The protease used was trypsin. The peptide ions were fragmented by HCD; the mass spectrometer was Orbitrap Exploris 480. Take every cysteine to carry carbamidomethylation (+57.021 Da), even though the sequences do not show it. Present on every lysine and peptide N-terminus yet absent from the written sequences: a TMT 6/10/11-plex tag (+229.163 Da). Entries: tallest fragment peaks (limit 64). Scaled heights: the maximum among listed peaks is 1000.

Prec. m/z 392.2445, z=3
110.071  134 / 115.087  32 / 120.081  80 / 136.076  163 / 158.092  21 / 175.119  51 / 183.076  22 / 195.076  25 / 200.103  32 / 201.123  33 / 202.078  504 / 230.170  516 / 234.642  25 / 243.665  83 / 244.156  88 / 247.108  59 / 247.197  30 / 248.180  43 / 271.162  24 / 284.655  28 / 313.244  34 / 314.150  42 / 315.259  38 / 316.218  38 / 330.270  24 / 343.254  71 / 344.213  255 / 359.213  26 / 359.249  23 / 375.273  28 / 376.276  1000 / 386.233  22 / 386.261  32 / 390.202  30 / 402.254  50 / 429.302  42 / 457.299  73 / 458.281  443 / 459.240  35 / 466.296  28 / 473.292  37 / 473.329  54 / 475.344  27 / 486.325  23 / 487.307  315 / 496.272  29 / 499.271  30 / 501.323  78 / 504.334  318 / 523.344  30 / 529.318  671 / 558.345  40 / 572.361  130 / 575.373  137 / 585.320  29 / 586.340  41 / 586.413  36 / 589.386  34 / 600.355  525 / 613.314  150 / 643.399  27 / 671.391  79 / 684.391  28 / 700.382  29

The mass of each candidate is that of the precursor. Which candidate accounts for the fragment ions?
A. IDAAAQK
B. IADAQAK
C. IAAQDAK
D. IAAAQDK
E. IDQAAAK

A. Counting the matched b and y ions gives 8 for A, 5 for B, 2 for C, 2 for D and 5 for E.

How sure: high
Annotated peaks: internal AQ = 200.103, whole tag = 230.170, y2-NH3++ = 244.156, a1 = 315.259, b1 = 343.254, y1-NH3 = 359.249, y1 = 376.276, b2 = 458.281, y2-H2O = 486.325, y2-NH3 = 487.307, a3 = 501.323, y2 = 504.334, b3 = 529.318, y3-NH3 = 558.345, a4 = 572.361, y3 = 575.373, b4 = 600.355, a5 = 643.399, b5 = 671.391